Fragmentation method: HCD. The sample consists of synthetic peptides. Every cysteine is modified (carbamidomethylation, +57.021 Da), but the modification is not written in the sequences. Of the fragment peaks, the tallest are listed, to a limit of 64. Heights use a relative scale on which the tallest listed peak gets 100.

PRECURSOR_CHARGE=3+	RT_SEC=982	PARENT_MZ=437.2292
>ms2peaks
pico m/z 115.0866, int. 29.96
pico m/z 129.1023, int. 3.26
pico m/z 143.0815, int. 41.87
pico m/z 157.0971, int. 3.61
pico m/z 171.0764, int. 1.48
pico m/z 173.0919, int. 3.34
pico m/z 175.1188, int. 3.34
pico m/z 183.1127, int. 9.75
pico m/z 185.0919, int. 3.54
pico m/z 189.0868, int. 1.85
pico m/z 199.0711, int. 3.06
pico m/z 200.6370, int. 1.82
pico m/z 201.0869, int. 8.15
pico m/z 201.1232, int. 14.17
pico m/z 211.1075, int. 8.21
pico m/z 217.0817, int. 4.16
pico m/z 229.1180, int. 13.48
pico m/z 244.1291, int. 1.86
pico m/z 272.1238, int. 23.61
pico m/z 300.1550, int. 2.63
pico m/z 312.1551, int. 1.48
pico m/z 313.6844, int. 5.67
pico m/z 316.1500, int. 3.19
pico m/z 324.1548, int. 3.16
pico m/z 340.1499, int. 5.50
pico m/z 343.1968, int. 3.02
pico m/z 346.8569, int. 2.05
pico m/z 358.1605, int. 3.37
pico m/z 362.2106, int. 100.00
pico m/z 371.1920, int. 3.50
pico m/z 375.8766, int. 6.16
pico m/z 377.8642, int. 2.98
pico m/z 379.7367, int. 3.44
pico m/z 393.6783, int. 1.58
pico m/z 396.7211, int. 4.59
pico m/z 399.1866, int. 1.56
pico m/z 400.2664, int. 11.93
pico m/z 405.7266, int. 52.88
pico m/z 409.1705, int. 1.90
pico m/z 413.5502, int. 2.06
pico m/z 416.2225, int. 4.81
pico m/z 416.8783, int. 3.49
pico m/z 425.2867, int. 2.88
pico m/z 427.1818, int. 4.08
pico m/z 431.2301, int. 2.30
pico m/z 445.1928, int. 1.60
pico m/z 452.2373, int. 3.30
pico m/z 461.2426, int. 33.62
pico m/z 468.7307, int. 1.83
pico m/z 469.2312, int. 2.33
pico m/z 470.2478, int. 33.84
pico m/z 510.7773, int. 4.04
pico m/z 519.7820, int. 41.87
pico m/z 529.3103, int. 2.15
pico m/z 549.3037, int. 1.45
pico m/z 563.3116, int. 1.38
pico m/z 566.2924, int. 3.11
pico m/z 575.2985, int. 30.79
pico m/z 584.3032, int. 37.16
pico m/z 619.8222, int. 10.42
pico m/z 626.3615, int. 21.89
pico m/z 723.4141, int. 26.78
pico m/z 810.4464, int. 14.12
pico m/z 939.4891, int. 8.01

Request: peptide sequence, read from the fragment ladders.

The precursor's neutral mass is 1308.666 Da, given m/z 437.2292 and charge 3+.

Starting from water plus a proton (19.018), the y series reads from the C-terminus:
y1 175.1188: +156.1010 = R
y3 400.2664: +225.1476 = a gap that fits K + P (order open)
y4 529.3103: +129.0439 = E
y5 626.3615: +97.0512 = P
y6 723.4141: +97.0526 = P
y7 810.4464: +87.0323 = S
y8 939.4891: +129.0427 = E
Going from the last y ion to the whole peptide (MH+): 370.18 = a gap of unknown composition

b series from the N-terminal end, starting value H+ (1.007):
b2 143.0815: +142.0742 = a gap consistent with A + A
b3 272.1238: +129.0423 = E
b4 371.1920: +99.0682 = V

These singly charged ions give only part of the sequence: <gap 142.0742>EVESPPE<gap 225.1476>R.

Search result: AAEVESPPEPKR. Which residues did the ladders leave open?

- AA: calculated 142.074, observed 142.0742
- PK: calculated 225.148, observed 225.1476
Peptide mass: 1308.667 Da (calculated).

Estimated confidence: 0.99
Identified fragments:
115.0866	a(2)
143.0815	b(2)
157.0971	internal SP-CO
173.0919	internal AE-CO
175.1188	y(1)
185.0919	internal SP
189.0868	internal ES-CO
199.0711	internal ES-H2O
200.6370	y(3)++
201.0869	internal AE
201.1232	internal EV-CO
211.1075	internal EV-H2O
217.0817	internal ES
229.1180	internal EV
244.1291	a(3)
272.1238	b(3)
300.1550	internal AEV
313.6844	y(5)++
316.1500	internal VES
324.1548	internal PPE
340.1499	internal EVE-H2O
343.1968	a(4)
346.8569	y(9)+++
358.1605	internal EVE
362.2106	y(6)++
371.1920	b(4)
396.7211	y(7)-H2O++
400.2664	y(3)
405.7266	y(7)++
413.5502	y(11)+++
431.2301	p-H2O+++
445.1928	internal EVES
461.2426	y(8)-H2O++
470.2478	y(8)++
510.7773	y(9)-H2O++
519.7820	y(9)++
529.3103	y(4)
549.3037	internal PPEPK
575.2985	y(10)-H2O++
584.3032	y(10)++
619.8222	y(11)++
626.3615	y(5)
723.4141	y(6)
810.4464	y(7)
939.4891	y(8)